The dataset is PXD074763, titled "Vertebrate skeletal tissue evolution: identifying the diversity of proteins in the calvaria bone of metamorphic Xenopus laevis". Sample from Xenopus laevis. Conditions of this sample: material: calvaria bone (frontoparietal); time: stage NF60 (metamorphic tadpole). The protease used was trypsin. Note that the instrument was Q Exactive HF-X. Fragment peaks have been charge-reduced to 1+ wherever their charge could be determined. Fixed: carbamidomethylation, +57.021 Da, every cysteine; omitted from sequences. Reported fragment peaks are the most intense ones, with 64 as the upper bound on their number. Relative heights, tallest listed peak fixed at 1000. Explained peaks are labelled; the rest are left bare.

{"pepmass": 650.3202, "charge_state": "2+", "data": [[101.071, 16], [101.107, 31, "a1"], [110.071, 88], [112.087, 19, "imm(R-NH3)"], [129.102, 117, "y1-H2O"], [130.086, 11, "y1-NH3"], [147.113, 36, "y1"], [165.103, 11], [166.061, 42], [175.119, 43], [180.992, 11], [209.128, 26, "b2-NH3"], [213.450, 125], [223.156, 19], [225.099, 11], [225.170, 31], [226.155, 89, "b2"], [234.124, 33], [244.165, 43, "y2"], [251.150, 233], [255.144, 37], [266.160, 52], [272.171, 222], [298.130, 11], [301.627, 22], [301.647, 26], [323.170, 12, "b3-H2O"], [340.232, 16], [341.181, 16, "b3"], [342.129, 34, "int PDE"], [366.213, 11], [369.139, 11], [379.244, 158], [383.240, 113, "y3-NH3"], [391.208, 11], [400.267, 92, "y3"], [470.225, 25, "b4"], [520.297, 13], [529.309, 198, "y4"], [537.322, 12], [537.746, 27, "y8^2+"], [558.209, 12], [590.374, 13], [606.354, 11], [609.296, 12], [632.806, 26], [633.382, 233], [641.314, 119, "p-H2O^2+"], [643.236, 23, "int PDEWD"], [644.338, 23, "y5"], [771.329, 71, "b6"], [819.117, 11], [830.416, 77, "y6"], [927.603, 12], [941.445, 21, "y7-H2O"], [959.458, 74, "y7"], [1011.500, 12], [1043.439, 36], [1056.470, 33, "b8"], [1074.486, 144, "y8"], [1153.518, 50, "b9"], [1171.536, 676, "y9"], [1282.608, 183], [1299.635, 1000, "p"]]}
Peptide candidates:
- KPDEWDERPK 99%
Formula: C57H86N16O19; Calculated mass: 1298.6255 Da; Error: +0.3 ppm; Observed mass: 1298.626 Da